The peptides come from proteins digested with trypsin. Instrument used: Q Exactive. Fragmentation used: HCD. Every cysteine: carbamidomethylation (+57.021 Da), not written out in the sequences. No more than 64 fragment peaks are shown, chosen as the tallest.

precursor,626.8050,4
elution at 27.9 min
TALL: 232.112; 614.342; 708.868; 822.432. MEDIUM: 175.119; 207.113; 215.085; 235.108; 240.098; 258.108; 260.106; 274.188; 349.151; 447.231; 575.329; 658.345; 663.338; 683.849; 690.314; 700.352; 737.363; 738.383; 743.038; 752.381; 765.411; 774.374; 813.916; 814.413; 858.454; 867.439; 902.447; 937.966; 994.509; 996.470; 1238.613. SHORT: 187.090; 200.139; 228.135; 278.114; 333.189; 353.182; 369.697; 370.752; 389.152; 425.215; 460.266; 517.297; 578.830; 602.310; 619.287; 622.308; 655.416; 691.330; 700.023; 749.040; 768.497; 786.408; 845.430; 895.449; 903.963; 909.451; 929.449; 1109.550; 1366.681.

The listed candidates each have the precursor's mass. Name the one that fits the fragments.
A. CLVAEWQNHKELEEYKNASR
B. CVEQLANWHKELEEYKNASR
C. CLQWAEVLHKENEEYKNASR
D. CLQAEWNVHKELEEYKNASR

Choose B, CVEQLANWHKELEEYKNASR.

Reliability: 0.99
Fragment ions:
ion	m/z
a2	232.11
y4	447.23
y12++	752.38
y1	175.12
b2	260.11
y15++	937.97
y16++	994.51
y5	575.33
y6	738.38
y14++	902.45
y16+++	663.34
y8	996.47
y10	1238.61
y7	867.44
y11++	683.85
y13++	845.43
y18+++	749.04
b3	389.15
y6++	369.70
y9	1109.55
precursor-H2O++++	622.31
y15-NH3++	929.45
y11	1366.68
y3	333.19
y7-H2O++	425.22